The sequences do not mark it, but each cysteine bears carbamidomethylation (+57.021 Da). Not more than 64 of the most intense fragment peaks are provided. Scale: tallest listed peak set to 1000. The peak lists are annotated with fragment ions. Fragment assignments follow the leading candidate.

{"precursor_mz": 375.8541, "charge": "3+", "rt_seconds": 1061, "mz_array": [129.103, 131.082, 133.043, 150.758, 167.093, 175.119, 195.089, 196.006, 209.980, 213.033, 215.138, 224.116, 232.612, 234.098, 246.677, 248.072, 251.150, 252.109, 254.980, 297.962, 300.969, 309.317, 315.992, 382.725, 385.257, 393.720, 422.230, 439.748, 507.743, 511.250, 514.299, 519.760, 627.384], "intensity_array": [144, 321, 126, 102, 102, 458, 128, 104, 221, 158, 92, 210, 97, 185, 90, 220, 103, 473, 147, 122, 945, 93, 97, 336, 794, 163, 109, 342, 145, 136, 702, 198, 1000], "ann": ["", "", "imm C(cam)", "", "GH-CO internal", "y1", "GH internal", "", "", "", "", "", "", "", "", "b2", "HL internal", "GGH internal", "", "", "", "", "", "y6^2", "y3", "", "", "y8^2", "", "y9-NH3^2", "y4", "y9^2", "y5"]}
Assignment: SCGGHLEPLR 99%
Modified residues: only the fixed ones
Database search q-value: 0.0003
Neutral mass: 1124.540 Da
Order not fixed by the main ion series: P8-L9

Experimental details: Sample details: organism: Plasmodium falciparum; strain: NF54; extract: streptavidin pull-down of biotinylated proteins; method: nanoLC-MS/MS Orbitrap Exploris 480 DDA positive mode. Proteolytic enzyme: trypsin. Fragmentation used: HCD.